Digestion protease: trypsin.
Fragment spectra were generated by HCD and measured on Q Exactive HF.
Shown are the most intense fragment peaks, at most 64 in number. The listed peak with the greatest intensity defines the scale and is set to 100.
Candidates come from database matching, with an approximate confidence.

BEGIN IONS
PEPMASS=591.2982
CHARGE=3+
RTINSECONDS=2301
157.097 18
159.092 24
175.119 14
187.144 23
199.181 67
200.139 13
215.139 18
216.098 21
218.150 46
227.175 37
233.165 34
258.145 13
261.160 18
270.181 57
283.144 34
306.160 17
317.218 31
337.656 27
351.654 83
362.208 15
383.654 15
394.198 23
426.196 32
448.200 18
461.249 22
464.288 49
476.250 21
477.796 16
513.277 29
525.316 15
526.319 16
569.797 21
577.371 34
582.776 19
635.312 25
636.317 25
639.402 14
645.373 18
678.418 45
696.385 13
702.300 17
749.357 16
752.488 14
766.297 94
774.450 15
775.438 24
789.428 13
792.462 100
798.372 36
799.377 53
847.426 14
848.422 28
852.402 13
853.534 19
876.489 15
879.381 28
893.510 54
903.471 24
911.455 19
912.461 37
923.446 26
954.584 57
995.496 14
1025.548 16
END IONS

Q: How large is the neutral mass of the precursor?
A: By the relation M = (m/z − 1.00728) × 3, M is 1770.873 Da.

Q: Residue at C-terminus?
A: K, lysine.

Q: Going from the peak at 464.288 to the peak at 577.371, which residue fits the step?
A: The spacing of 113.083 matches leucine or isoleucine (L/I), whose residue mass is 113.084.

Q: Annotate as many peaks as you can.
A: y2 +AK 218.150, y3 +V 317.218, y4 +F 464.288, y5 +L 577.371, y6 +T 678.418, y7 +N 792.462, y8 +T 893.510, b3 +YFH 448.200, b6 +NGM(ox) 766.297, b6^2 383.654, b7 +I 879.381, y2-18 200.139, y7-18 774.450, y7-17 775.438, y8-17 876.489, b6-64 702.300, a2 283.144, int. TLF 362.208, int. NTLF 476.250

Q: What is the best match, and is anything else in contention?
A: YFHNGM(ox)ITNTLFVAK
Est. probability: 99%

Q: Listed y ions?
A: y2, y3, y4, y5, y6, y7 and y8.